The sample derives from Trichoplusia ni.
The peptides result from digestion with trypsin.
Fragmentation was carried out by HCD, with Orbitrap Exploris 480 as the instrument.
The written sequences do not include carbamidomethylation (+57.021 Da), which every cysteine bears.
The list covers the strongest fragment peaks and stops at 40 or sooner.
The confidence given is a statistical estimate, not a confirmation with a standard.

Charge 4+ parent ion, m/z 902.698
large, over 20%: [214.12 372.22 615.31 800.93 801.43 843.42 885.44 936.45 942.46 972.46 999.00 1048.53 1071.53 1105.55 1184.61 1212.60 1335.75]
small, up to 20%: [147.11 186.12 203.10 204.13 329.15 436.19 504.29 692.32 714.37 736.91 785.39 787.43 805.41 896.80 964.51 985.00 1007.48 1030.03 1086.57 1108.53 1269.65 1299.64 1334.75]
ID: TLGCRPIASLDHFTAENLVNVDLVEEVNEPAGK, highly likely, 90%
Modifications: only the fixed ones; Chemical formula: C156H251N43O53S; Matched intensity: 66%; Cleavages seen: 16 of 32; Neutral mass: 3606.763 Da
Annotated peaks:
b_17(2+) 942.46
b_18(2+) 999.00
y_4 372.22
b_20(2+) 1105.55
y_9 972.46
b_19(2+) 1048.53
b_16(2+) 885.44
b_22(2+) 1212.60
y_10 1071.53
y_8 843.42
internal VN 214.12
y_6 615.31
b_11 1184.61
y_12 1299.64
internal NVD 329.15
y_2-H2O 186.12
b_14(2+) 785.39
y_1 147.11
y_2 204.13